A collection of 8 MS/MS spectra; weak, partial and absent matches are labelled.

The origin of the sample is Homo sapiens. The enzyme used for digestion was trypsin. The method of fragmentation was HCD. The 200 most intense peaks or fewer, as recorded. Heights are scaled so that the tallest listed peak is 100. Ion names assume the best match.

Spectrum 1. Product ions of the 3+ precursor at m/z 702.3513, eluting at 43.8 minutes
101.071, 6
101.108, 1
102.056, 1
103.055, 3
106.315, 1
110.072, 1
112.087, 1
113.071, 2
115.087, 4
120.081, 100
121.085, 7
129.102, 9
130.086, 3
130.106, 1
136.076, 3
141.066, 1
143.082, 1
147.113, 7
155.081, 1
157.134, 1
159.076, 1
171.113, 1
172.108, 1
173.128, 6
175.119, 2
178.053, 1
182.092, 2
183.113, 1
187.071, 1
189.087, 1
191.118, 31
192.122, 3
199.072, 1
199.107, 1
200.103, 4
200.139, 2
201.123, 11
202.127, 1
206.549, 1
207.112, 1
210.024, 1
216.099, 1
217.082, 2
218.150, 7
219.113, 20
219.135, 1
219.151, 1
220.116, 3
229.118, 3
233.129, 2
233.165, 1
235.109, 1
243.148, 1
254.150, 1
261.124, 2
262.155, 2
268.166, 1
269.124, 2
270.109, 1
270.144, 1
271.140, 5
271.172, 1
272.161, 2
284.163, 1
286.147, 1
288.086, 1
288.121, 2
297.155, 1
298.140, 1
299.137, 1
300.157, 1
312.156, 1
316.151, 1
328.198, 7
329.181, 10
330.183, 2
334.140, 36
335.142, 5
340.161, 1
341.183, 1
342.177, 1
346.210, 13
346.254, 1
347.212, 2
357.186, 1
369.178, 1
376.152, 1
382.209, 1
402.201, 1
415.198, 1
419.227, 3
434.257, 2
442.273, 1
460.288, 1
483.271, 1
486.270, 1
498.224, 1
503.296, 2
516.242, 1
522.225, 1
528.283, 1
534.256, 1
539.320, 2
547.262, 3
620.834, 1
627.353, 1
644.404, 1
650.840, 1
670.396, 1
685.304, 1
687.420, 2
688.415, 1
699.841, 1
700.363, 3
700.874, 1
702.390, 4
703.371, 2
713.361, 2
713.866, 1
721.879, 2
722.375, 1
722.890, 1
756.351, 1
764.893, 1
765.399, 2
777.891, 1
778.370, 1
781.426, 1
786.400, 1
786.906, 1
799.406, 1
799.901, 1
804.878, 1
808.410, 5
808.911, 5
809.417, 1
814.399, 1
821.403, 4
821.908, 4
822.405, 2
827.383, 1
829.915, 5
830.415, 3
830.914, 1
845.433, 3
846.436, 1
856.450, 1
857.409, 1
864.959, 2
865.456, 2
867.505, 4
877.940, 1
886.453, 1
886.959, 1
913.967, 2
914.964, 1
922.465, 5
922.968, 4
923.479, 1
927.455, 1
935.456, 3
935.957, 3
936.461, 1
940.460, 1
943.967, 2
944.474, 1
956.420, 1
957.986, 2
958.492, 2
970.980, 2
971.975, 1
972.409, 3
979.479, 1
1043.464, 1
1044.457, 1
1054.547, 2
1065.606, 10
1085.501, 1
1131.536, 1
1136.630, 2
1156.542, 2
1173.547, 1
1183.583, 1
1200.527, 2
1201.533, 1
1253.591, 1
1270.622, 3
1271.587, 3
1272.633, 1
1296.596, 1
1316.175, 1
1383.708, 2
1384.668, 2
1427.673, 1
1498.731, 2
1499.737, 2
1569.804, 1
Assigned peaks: y(1) +K = 147.113 | y(2) +A = 218.150 | y(3) +Q = 346.210 | y(4) +R[+0.9840] = 503.296 | y(6) +AL = 687.420 | y(11)++ = 650.840 | y(13)++ +AA = 721.879 | y(14)++ +E = 786.400 | y(15)++ +S = 829.915 | y(16)++ +L = 886.453 | y(17)++ +D = 943.967 | y(18)++ +A = 979.479 | b(2) +FA = 219.113 | b(3) +D = 334.140 | b(5) +LS = 534.256 | y(1)-H2O = 129.102 | y(1)-NH3 = 130.086 | y(2)-H2O = 200.139 | y(2)-NH3 = 201.123 | y(3)-H2O = 328.198 | y(3)-NH3 = 329.181 | y(4)-NH3 = 486.270 | y(6)-NH3 = 670.396 | y(13)-NH3++ = 713.361 | y(14)-NH3++ = 777.891 | y(15)-NH3++ = 821.403 | y(16)-NH3++ = 877.940 | b(5)-H2O = 516.242 | b(17)-H2O++ = 935.456 | a(2) = 191.118 | internal-AA-CO = 115.087 | internal-AA = 143.082 | internal-AD-CO = 159.076 | internal-QA-CO = 172.108 | internal-AD = 187.071 | internal-SE-CO = 189.087 | internal-SE-H2O = 199.072 | internal-QA = 200.103 | internal-SE = 217.082 | internal-DL = 229.118 | internal-SEA-H2O = 270.109 | internal-SEA = 288.121 | internal-DLS-H2O = 298.140 | internal-ADL = 300.157 | internal-DLS = 316.151 | internal-R[+0.9840]QA = 357.186 | imm Q = 101.071 | imm K = 101.108 | imm E = 102.056 | imm R-NH3 = 112.087 | imm F = 120.081 | imm F isotope = 121.085 | y(1)-H2O isotope = 130.106 | a(2) isotope = 192.122 | y(2)-NH3 isotope = 202.127 | y(2) isotope = 219.151 | b(2) isotope = 220.116 | y(3)-NH3 isotope = 330.183 | b(3) isotope = 335.142 | y(3) isotope = 347.212 | y(13)-NH3++ isotope = 713.866 | y(13)++ isotope = 722.375 | y(14)++ isotope = 786.906 | y(15)-NH3++ isotope = 821.908 | y(15)-NH3++ 2nd isotope = 822.405 | y(15)++ isotope = 830.415 | y(15)++ 2nd isotope = 830.914 | y(16)++ isotope = 886.959 | b(17)-H2O++ isotope = 935.957 | b(17)-H2O++ 2nd isotope = 936.461 | y(17)++ isotope = 944.474
Putative IDs: {"FADLSEAANRNNDALR[+0.9840]QAK": "possible, 50%", "FADLSEAANRNNDALRQ[+0.9840]AK": "possible, 45%"}
Organism: Homo sapiens
Neutral mass: 2104.032 Da

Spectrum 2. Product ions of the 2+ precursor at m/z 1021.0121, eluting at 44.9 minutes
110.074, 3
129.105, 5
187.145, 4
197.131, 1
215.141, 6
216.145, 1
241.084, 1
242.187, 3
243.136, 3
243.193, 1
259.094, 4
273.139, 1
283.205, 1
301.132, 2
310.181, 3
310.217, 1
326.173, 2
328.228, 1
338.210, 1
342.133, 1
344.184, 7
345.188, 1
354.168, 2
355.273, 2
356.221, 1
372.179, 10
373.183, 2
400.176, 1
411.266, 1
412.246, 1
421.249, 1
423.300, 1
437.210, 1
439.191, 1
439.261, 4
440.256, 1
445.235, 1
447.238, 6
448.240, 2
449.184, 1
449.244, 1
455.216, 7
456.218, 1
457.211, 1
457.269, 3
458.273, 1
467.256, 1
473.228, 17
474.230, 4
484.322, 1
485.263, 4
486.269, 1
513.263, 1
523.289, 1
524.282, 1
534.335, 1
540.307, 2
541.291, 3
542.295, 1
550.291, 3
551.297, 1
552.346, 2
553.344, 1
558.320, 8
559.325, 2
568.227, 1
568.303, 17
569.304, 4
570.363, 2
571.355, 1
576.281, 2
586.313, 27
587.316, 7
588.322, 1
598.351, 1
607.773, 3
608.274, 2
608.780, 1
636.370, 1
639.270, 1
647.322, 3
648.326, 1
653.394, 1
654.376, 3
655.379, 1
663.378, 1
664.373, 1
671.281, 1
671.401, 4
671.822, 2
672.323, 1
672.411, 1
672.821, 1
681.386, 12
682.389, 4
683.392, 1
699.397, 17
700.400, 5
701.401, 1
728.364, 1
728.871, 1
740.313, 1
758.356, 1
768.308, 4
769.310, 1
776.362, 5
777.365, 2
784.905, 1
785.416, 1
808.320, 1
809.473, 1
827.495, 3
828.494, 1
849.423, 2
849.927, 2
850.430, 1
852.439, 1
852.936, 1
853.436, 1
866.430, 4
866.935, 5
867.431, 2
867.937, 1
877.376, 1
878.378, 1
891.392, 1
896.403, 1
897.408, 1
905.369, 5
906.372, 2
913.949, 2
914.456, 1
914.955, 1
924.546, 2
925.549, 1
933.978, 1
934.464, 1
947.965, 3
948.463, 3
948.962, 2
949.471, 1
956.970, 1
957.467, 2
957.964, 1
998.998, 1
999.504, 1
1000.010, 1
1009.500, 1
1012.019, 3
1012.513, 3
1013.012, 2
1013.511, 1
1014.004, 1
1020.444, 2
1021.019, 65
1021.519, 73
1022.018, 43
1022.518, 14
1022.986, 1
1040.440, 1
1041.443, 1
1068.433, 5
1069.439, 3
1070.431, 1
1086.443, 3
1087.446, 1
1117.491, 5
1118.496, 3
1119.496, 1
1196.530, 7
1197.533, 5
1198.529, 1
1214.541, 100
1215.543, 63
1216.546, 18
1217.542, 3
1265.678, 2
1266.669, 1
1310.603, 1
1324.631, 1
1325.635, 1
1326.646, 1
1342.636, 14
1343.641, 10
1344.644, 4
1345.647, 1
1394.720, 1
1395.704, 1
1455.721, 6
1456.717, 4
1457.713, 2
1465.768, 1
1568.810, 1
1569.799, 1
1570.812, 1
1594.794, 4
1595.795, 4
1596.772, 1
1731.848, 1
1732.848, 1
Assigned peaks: y(2) +YK = 310.181 | y(3) +H = 447.238 | y(4) +E = 576.281 | y(5) +A = 647.322 | y(6) +E = 776.362 | y(7) +D = 891.392 | y(9) +PE = 1117.491 | y(10) +P = 1214.541 | y(10)++ = 607.773 | y(11) +K = 1342.636 | y(11)++ = 671.822 | y(12) +L = 1455.721 | y(12)++ = 728.364 | y(13) +L = 1568.810 | y(13)++ = 784.905 | y(14)++ +E = 849.423 | y(15)++ +E = 913.949 | b(2) +TL = 215.141 | b(3) +E = 344.184 | b(4) +E = 473.228 | b(5) +L = 586.313 | b(6) +L = 699.397 | b(7) +K = 827.495 | b(8) +P = 924.546 | b(11) +PED = 1265.678 | b(12) +E = 1394.720 | b(14) +AE = 1594.794 | b(15) +H = 1731.848 | b(15)++ = 866.430 | b(16)++ +Y = 947.965 | y(6)-H2O = 758.356 | y(10)-H2O = 1196.530 | y(11)-H2O = 1324.631 | b(2)-H2O = 197.131 | b(3)-H2O = 326.173 | b(4)-H2O = 455.216 | b(5)-H2O = 568.303 | b(6)-H2O = 681.386 | a(2) = 187.145 | a(4) = 445.235 | a(5) = 558.320 | a(6) = 671.401 | parent-H2O++ = 1012.019 | parent++ = 1021.019 | internal-EE-H2O = 241.084 | internal-LK = 242.187 | internal-LE = 243.136 | internal-EE = 259.094 | internal-HY = 301.132 | internal-ELL-H2O = 338.210 | internal-PED = 342.133 | internal-LEE-H2O = 354.168 | internal-LLK = 355.273 | internal-ELL = 356.221 | internal-LEE = 372.179 | internal-LEEL = 485.263 | internal-PPEDE = 568.227 | internal-PPEDEA = 639.270 | imm H = 110.074 | b(2) isotope = 216.145 | internal-LK isotope = 243.193 | b(3) isotope = 345.188 | internal-LEE isotope = 373.183 | y(3) isotope = 448.240 | y(3) 2nd isotope = 449.244 | b(4)-H2O isotope = 456.218 | b(4) isotope = 474.230 | internal-LEEL isotope = 486.269 | a(5) isotope = 559.325 | b(5)-H2O isotope = 569.304 | b(5) isotope = 587.316 | b(5) 2nd isotope = 588.322 | y(10)++ isotope = 608.274 | y(10)++ 2nd isotope = 608.780 | y(5) isotope = 648.326 | y(11)++ isotope = 672.323 | y(11)++ 2nd isotope = 672.821 | b(6)-H2O isotope = 682.389 | b(6)-H2O 2nd isotope = 683.392 | b(6) isotope = 700.400 | b(6) 2nd isotope = 701.401 | y(12)++ isotope = 728.871 | y(6) isotope = 777.365 | b(7) isotope = 828.494 | y(14)++ isotope = 849.927 | y(14)++ 2nd isotope = 850.430 | b(15)++ isotope = 866.935 | b(15)++ 2nd isotope = 867.431 | b(15)++ 3rd isotope = 867.937 | y(15)++ isotope = 914.456 | y(15)++ 2nd isotope = 914.955 | b(8) isotope = 925.549 | b(16)++ isotope = 948.463 | b(16)++ 2nd isotope = 948.962 | b(16)++ 3rd isotope = 949.471 | parent-H2O++ isotope = 1012.513 | parent-H2O++ 2nd isotope = 1013.012 | parent-H2O++ 3rd isotope = 1013.511 | parent++ isotope = 1021.519 | parent++ 2nd isotope = 1022.018 | parent++ 3rd isotope = 1022.518 | y(9) isotope = 1118.496 | y(9) 2nd isotope = 1119.496 | y(10)-H2O isotope = 1197.533 | y(10)-H2O 2nd isotope = 1198.529 | y(10) isotope = 1215.543 | y(10) 2nd isotope = 1216.546 | y(10) 3rd isotope = 1217.542 | y(11)-H2O isotope = 1325.635 | y(11)-H2O 2nd isotope = 1326.646 | y(11) isotope = 1343.641 | y(11) 2nd isotope = 1344.644 | y(11) 3rd isotope = 1345.647 | y(12) isotope = 1456.717 | y(12) 2nd isotope = 1457.713 | b(14) isotope = 1595.795 | b(15) isotope = 1732.848
Putative IDs: {"TLEELLKPPEDEAEHYK": "confident, 99%"}
Error: +2.2 ppm
Intensity explained: 88%
Organism: Homo sapiens
Neutral mass: 2040.010 Da

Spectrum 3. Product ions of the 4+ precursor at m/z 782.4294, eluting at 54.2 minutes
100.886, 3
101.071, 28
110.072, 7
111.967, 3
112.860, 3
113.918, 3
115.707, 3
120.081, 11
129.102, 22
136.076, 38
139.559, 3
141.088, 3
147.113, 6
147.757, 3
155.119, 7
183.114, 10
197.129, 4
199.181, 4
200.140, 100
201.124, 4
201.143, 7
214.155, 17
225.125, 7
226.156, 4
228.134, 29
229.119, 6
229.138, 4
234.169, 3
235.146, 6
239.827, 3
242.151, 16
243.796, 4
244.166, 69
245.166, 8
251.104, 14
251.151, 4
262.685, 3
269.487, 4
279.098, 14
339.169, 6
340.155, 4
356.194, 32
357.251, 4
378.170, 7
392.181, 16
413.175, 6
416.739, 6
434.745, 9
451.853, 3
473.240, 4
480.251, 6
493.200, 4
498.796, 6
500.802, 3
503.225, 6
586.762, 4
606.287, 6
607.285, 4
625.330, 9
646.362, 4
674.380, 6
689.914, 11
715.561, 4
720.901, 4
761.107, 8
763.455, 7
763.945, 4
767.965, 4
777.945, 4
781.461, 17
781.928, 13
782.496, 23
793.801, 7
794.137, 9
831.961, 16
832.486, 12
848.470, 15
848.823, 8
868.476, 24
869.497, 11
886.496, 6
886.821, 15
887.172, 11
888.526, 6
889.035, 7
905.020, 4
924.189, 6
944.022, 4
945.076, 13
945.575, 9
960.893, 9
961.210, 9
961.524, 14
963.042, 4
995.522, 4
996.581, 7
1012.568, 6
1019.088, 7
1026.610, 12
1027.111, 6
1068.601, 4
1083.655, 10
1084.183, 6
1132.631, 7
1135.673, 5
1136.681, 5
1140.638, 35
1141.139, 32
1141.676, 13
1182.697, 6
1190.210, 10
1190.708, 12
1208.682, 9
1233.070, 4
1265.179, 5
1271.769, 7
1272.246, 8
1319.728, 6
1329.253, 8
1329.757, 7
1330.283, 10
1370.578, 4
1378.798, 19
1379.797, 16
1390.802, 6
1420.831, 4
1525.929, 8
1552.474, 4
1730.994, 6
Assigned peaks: y(1) +K = 147.113 | y(2) +P = 244.166 | y(3) +I = 357.251 | y(8) = 868.476 | y(8)++ = 434.745 | y(9) +K = 996.581 | y(9)++ = 498.796 | y(11) +SV = 1182.697 | y(13) +PV = 1378.798 | y(13)++ = 689.914 | y(15)++ +HF = 831.961 | y(16)++ +I = 888.526 | y(20)++ = 1140.638 | y(23)+++ +DYV = 886.496 | y(24)+++ +L = 924.189 | b(2) +NL = 228.134 | b(3) +Q = 356.194 | b(25)+++ = 961.524 | y(1)-H2O = 129.102 | y(2)-H2O = 226.156 | b(3)-NH3 = 339.169 | a(2) = 200.140 | internal-PV = 197.129 | internal-LD-CO = 201.124 | internal-LQ-CO = 214.155 | internal-LD = 229.119 | internal-LQ = 242.151 | internal-DY-CO = 251.104 | internal-IH = 251.151 | internal-DY = 279.098 | internal-DYV = 378.170 | internal-LDY = 392.181 | imm Q = 101.071 | imm H = 110.072 | imm F = 120.081 | imm Y = 136.076 | a(2) isotope = 201.143 | b(2) isotope = 229.138 | y(16)++ isotope = 889.035 | y(20)++ isotope = 1141.139 | y(13) isotope = 1379.797
Putative IDs: {"NLQLDYVDLYLIHFPVSVKPGEEVIPK picked at isotope +1": "probable, 90%"}
Intensity explained: 54%
Neutral mass: 3125.688 Da (M+1 peak)

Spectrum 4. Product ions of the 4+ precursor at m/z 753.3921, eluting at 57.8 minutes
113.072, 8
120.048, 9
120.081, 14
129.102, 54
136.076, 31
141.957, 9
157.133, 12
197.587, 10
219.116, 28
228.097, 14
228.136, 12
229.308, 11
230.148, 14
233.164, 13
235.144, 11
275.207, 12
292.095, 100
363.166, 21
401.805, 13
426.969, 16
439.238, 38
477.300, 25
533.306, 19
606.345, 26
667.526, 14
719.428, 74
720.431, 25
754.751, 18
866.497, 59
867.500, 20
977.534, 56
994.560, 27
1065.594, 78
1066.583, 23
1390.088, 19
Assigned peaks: y(2) +KK = 275.207 | y(4) +TT = 477.300 | y(5) +E = 606.345 | y(6) +I = 719.428 | y(7) +F = 866.497 | y(8) +Q = 994.560 | y(9) +A = 1065.594 | y(9)++ = 533.306 | b(3) +SGM[+15.9949] = 292.095 | y(1)-H2O = 129.102 | y(4)-H2O++ = 230.148 | y(8)-NH3 = 977.534 | b(3)-CH4SO = 228.097 | internal-VQ = 228.136 | internal-AQY = 363.166 | imm F = 120.081 | imm Y = 136.076 | y(6) isotope = 720.431 | y(7) isotope = 867.500
Putative IDs: {"SGM[+15.9949]VQTEAQYKFIYVAIAQFIETTKK": "probable, 90%"}
Error: -4.3 ppm
Intensity explained: 73%
Organism: Homo sapiens
Neutral mass: 3009.539 Da

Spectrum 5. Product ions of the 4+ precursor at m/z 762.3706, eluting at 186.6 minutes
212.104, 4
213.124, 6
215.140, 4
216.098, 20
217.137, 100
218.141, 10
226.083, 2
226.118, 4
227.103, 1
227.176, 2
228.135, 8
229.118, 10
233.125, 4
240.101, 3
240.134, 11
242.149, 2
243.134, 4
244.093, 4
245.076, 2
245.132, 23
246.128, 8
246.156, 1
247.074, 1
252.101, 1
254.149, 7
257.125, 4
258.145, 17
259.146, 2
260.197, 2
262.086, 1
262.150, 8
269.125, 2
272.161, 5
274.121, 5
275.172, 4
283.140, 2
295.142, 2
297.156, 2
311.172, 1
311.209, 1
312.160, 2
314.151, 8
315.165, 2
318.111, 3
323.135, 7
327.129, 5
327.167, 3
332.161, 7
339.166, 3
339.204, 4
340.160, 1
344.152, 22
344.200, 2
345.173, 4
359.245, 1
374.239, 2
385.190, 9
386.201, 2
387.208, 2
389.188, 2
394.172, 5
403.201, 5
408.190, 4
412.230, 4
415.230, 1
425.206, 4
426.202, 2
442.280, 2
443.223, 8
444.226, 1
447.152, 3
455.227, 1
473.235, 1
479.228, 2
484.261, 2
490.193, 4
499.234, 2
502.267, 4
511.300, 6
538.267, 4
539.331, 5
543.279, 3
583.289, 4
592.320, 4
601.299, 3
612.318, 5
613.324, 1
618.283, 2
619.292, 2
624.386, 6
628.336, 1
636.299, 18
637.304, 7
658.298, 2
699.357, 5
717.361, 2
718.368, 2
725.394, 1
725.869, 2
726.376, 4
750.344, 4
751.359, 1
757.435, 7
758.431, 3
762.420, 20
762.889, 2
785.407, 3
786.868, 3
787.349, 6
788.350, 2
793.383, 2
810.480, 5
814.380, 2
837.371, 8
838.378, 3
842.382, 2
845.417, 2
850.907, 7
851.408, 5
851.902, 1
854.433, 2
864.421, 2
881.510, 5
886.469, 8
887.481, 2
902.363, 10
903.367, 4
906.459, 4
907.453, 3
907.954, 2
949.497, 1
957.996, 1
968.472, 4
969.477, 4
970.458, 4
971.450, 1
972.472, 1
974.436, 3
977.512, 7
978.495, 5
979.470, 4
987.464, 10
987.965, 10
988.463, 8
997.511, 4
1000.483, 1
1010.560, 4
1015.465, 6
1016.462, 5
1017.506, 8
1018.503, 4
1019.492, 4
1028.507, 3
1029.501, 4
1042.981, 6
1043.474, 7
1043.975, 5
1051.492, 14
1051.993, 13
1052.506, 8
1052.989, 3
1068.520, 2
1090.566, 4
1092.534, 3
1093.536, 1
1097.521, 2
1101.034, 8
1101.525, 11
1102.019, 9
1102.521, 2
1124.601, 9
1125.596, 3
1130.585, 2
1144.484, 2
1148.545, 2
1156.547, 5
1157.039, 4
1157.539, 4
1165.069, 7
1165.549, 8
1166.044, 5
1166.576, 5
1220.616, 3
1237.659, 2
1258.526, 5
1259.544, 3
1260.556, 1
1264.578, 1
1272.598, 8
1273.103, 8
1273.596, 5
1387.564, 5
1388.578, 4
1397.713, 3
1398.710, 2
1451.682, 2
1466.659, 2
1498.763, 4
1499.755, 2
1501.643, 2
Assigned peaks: y(3) +YDK = 425.206 | y(5) +PN = 636.299 | y(6) +N = 750.344 | y(7) +S = 837.371 | y(8) +H = 974.436 | y(13)++ = 786.868 | y(14)++ +Q = 850.907 | y(16)++ +C[+57.0215]I = 987.464 | y(17)++ +Q = 1051.492 | y(18)++ +V = 1101.034 | y(19)++ +Q = 1165.069 | y(21)++ +SQ = 1272.598 | b(2) +ML = 245.132 | b(3) +S = 332.161 | b(4) +A = 403.201 | b(5) +V = 502.267 | b(7) +SQ = 717.361 | b(8) +Q = 845.417 | y(5)-H2O = 618.283 | y(14)-NH3++ = 842.382 | y(17)-NH3++ = 1042.981 | y(19)-NH3++ = 1156.547 | b(3)-H2O = 314.151 | b(4)-H2O = 385.190 | b(5)-H2O = 484.261 | b(7)-H2O = 699.357 | a(2) = 217.137 | internal-SAV-H2O = 240.134 | internal-LSA-H2O = 254.149 | internal-SAV = 258.145 | internal-LSA = 272.161 | internal-VSQ-H2O = 297.156 | internal-VSQ = 315.165 | internal-VSQQ = 443.223 | internal-PNYD = 490.193 | a(2) isotope = 218.141 | internal-SAV isotope = 259.146 | internal-VSQQ isotope = 444.226 | y(5)-H2O isotope = 619.292 | y(5) isotope = 637.304 | b(7) isotope = 718.368 | y(7) isotope = 838.378 | y(14)++ isotope = 851.408 | y(14)++ 2nd isotope = 851.902 | y(16)++ isotope = 987.965 | y(16)++ 2nd isotope = 988.463 | y(17)-NH3++ isotope = 1043.474 | y(17)-NH3++ 2nd isotope = 1043.975 | y(17)++ isotope = 1051.993 | y(19)-NH3++ isotope = 1157.039 | y(19)-NH3++ 2nd isotope = 1157.539 | y(21)++ isotope = 1273.103 | y(21)++ 2nd isotope = 1273.596
Putative IDs: {"MLSAVSQQVQC[+57.0215]IQEALREHSNPNYDK picked at isotope +1": "probable, 90%"}
Intensity explained: 44%
Organism: Homo sapiens
Neutral mass: 3045.453 Da (M+1 peak)

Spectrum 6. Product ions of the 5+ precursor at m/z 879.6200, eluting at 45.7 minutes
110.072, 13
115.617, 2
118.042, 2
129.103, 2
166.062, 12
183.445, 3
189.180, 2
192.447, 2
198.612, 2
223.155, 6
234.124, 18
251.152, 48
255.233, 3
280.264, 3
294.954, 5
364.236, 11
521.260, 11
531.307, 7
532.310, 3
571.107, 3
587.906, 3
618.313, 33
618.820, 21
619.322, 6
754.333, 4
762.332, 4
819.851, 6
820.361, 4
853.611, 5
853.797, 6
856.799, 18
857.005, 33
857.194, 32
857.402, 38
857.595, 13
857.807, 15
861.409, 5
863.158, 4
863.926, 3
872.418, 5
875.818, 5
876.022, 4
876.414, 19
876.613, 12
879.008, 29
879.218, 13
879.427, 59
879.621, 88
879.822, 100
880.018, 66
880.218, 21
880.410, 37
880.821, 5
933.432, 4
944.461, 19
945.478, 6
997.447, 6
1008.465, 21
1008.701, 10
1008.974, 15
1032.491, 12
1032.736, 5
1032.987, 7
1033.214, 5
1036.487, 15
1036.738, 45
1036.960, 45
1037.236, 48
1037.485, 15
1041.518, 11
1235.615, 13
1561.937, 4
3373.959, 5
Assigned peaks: y(4) = 531.307 | y(8) = 944.461 | y(9) +P = 1041.518 | y(9)++ = 521.260 | y(11) +PP = 1235.615 | y(11)++ = 618.313 | y(36)^5 = 856.799 | b(2) +IH = 251.152 | b(3) +L = 364.236 | b(13)++ = 762.332 | a(2) = 223.155 | parent-H2O^5 = 875.818 | parent-NH3^5 = 876.022 | imm H = 110.072 | y(4) isotope = 532.310 | y(11)++ isotope = 618.820 | y(11)++ 2nd isotope = 619.322 | y(36)^5 isotope = 857.005
Putative IDs: {"IHLDDANESDHFENIQSTNWQTMRFKPPPPNSDIGWR picked at isotope +1": "possible, 50%", "something else": "possible, 50%"}
Neutral mass: 4393.064 Da (M+1 peak)

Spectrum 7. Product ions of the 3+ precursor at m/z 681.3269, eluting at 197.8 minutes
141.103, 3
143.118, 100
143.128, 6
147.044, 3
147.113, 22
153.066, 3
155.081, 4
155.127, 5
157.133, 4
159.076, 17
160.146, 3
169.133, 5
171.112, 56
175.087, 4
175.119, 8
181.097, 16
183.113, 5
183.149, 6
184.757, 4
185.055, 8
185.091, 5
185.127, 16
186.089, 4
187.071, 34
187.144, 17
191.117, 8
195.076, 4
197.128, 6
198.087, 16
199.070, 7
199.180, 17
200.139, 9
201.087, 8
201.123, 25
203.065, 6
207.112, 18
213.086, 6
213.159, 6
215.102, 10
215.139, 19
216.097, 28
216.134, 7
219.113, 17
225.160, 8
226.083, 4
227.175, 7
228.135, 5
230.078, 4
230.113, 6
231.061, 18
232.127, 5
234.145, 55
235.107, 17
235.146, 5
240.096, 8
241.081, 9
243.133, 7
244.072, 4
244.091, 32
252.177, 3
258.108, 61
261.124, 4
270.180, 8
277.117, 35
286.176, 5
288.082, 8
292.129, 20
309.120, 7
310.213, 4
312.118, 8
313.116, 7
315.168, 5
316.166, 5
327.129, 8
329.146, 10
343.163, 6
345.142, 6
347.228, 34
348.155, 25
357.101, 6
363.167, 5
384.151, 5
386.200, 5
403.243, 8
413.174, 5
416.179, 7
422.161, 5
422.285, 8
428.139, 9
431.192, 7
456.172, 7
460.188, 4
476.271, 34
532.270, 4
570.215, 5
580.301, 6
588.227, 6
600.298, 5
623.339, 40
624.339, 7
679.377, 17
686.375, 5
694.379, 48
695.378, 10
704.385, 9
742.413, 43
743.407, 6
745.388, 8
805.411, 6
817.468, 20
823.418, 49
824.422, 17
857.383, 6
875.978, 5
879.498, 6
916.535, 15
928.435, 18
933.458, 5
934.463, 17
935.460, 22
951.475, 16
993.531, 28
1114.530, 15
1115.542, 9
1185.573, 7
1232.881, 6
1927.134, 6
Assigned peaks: y(1) +K = 147.113 | y(2) +S = 234.145 | y(3) +I = 347.228 | y(4) +E = 476.271 | y(5) +F = 623.339 | y(6) +A = 694.379 | y(7) +E = 823.418 | y(8) +Q = 951.475 | y(9) +Y = 1114.530 | y(10) +A = 1185.573 | b(2) +GI = 171.112 | b(3) +V = 270.180 | b(6) +DQS = 600.298 | b(9) +Q[+0.9840]QA = 928.435 | y(2)-H2O = 216.134 | y(7)-H2O = 805.411 | y(8)-H2O = 933.458 | a(2) = 143.118 | internal-QSQ[+0.9840]-H2O = 327.129 | internal-Q[+0.9840]QA = 329.146 | internal-VDQ = 343.163 | internal-QSQ[+0.9840] = 345.142 | internal-EAF = 348.155 | internal-QAY = 363.167 | internal-SQ[+0.9840]QA = 416.179 | y(2) isotope = 235.146 | y(5) isotope = 624.339 | y(6) isotope = 695.378 | y(7) isotope = 824.422 | y(9) isotope = 1115.542
Putative IDs: {"GIVDQSQ[+0.9840]QAYQEAFEISK": "possible, 50%", "GIVDQSQQ[+0.9840]AYQEAFEISK": "possible, 45%"}
Organism: Homo sapiens
Neutral mass: 2040.959 Da

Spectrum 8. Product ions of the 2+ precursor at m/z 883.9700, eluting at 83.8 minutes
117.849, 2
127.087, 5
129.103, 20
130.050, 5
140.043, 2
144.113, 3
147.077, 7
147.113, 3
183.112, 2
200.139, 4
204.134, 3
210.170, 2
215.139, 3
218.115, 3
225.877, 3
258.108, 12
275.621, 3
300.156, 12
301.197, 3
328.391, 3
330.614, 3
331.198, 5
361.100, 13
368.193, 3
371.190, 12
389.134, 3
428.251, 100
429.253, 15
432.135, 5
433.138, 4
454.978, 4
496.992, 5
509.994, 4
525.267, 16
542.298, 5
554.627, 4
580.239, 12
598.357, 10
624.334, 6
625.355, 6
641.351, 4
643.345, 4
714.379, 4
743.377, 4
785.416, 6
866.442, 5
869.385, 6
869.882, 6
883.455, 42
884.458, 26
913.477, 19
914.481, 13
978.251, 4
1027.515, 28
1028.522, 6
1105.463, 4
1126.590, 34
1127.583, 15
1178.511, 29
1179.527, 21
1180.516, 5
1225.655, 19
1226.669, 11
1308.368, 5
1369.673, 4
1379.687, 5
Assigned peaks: y(1) +K = 147.113 | y(3) +PS = 331.198 | y(4) +P = 428.251 | y(6) +SQ = 643.345 | y(7) +A = 714.379 | y(8) +A = 785.416 | y(10) +GA = 913.477 | y(11) +N = 1027.515 | y(12) +V = 1126.590 | y(13) +V = 1225.655 | b(3) +AGE = 258.108 | b(4) +L = 371.190 | b(5) +K[+43.0058] = 542.298 | y(1)-H2O = 129.103 | b(5)-NH3 = 525.267 | b(6)-NH3 = 624.334 | internal-GEL = 300.156 | y(4) isotope = 429.253 | y(10) isotope = 914.481 | y(11) isotope = 1028.522
Putative IDs: {"AGELK[+43.0058]VVNGAAASQPPSK": "probable, 95%"}
Error: -3.9 ppm
Intensity explained: 52%
Organism: Homo sapiens
Neutral mass: 1765.925 Da